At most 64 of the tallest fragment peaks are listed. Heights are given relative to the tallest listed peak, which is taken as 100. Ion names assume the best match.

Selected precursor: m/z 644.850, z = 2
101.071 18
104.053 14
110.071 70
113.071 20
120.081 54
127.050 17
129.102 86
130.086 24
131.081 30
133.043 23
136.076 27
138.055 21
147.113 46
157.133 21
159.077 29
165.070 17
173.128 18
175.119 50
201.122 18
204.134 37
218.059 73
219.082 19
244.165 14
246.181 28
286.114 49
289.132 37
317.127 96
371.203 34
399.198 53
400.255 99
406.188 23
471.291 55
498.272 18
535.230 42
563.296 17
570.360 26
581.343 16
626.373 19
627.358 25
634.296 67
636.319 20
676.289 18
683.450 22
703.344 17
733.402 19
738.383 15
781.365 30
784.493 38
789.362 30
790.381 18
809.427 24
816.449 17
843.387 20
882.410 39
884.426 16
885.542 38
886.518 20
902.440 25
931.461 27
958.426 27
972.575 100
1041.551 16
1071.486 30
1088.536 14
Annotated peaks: y1 (147.113) | y2 (204.134) | y4 (400.255) | y5 (471.291) | y6 (570.360) | y7 (683.450) | y8 (784.493) | y9 (885.542) | y10 (972.575) | b2 (218.059) | b3 (317.127) | y1-H2O (129.102) | y1-NH3 (130.086) | a1 (133.043) | a3 (289.132)
Leading candidate: C(cam)GVSTTLVAPVGK (high)
Modified residues: carbamidomethylation on C1; Monoisotopic mass: 1287.6857 Da; Bond coverage: 10 of 12; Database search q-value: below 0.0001; Stretches of unproven order: C1-G2, P10-V11

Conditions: Peptides were produced with trypsin as the protease. Instrument used: Orbitrap Exploris 480. Fragmentation used: HCD.